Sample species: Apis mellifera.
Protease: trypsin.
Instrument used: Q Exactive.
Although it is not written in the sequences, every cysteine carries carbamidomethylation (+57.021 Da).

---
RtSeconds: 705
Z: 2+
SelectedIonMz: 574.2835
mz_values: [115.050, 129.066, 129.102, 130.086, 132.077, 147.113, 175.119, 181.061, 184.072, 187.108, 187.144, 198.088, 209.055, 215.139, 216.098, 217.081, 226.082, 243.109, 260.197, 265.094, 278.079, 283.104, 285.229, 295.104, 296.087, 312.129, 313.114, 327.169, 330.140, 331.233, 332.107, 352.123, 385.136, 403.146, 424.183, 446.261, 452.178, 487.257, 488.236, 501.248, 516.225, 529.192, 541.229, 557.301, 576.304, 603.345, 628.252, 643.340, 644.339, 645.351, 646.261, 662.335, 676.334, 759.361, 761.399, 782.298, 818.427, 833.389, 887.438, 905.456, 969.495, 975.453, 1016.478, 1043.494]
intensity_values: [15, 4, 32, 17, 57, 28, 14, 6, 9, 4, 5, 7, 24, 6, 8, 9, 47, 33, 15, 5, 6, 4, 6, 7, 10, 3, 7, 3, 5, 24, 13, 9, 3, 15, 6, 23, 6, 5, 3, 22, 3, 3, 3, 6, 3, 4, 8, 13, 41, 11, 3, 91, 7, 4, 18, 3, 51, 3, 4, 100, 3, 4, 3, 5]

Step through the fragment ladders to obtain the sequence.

Since the precursor at m/z 574.2835 has charge 2+, its neutral mass is 1146.552 Da.

The y ladder begins at 19.018 (water plus a proton) and is read from the C-terminus:
y1 147.113: +128.095 = K
y2 260.197: +113.084 = L/I
y3 331.233: +71.036 = A
y4 446.261: +115.028 = D
y6 662.335: +216.074 = a gap that could be D + T, or E + S
y7 761.399: +99.064 = V
y8 818.427: +57.028 = G
y9 905.456: +87.029 = S
Going from the last y ion to the whole peptide (MH+): 242.10 = a gap that could be N + Q

b-ion ladder, read starting at the N-terminus, from a single proton (1.007):
b2 243.109: +242.102 = a gap that could be N + Q
b3 330.140: +87.031 = S

Together the steps give [242.102]SGV[216.074]DALK, with each open stretch written as its mass. Each L may be isoleucine.

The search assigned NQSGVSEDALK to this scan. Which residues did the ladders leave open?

NQ weighs 242.102, for the gap of 242.102.
SE weighs 216.075, for the gap of 216.074.
The peptide's calculated mass is 1146.552 Da.

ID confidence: 0.99
Peak identities:
mz,ion
147.113,y1
260.197,y2
331.233,y3
446.261,y4
662.335,y6
761.399,y7
818.427,y8
905.456,y9
243.109,b2
330.140,b3
129.102,y1-H2O
130.086,y1-NH3
887.438,y9-H2O
226.082,b2-NH3
312.129,b3-H2O
313.114,b3-NH3
187.108,internal-VS
198.088,internal-QS-H2O
216.098,internal-QS
217.081,internal-SE
332.107,internal-SED
403.146,internal-SEDA